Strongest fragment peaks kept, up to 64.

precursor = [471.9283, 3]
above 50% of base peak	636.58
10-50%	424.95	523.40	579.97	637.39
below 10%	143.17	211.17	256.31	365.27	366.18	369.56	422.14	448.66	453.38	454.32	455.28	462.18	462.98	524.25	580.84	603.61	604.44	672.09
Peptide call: AAILNAEAEQQKK - probable
Calculated mass: 1412.7623 Da
Precursor mass error: +0.5 ppm
Explained intensity: 80%
Bonds covered: 4 of 12
Protein: Uncharacterized protein slr1128 (slr1128, P72655)
Residues: 217-229
Taxon: Synechocystis sp.
Observed mass: 1412.763 Da
Order taken from the database: N5-K13
Fragment assignments:
636.58: y11++
579.97: y10++
424.95: y11+++
523.40: y9++
672.09: y12++
448.66: y12+++
256.31: b3

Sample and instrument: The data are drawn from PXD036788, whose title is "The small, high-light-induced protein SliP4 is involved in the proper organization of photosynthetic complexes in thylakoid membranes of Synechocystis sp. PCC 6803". The analysed material came from Synechocystis sp. PCC 6803. The protease here was trypsin. Data acquired on LTQ Orbitrap Velos. Fragment m/z values are accurate only to about 0.5.